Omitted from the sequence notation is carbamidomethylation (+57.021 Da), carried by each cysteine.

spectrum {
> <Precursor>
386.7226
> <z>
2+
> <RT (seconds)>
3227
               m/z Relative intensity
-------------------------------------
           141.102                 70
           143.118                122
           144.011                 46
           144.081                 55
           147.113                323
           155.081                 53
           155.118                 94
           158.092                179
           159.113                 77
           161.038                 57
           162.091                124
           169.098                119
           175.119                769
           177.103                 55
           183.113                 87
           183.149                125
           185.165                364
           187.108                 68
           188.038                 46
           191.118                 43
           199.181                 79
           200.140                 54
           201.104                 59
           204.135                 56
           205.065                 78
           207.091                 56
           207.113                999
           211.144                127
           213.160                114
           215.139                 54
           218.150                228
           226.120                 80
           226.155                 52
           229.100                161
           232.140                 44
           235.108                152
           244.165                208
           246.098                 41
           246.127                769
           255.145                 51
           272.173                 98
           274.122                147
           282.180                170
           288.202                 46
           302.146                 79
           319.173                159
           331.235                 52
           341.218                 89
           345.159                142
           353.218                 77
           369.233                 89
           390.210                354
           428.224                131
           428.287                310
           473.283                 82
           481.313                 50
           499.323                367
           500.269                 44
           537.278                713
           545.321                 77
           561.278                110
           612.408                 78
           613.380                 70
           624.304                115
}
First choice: CLAALPK 0.99
Elemental formula: C34H61N9O9S
Calculated mass: 771.4313 Da
Error: -0.8 ppm
Matched intensity: 26%
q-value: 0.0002
Protein: Supervillin (Svil, A0A8I6GFU3)
Taxon: Rattus norvegicus
Neutral mass: 771.431 Da
Stretches of unproven order: A4-L5
Peaks accounted for: y1 at 147.113, y2 at 244.165, y4 at 428.287, y5 at 499.323, y6 at 612.408, b2 at 274.122, b3 at 345.159, y2-H2O at 226.155, a2 at 246.127, internal ALP at 282.180, internal AALP at 353.218

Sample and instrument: The sample was sourced from Rattus norvegicus. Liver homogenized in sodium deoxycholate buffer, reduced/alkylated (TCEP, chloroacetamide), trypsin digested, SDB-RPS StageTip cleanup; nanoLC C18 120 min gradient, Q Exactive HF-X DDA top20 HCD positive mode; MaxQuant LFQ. The sample: strain: Sprague-Dawley; material: liver; treatment: none (standard diet alone); dose: 0 mg/kg body weight; medium: standard diet; time: 12 weeks. Proteolysis was carried out with trypsin. Fragmentation used: HCD.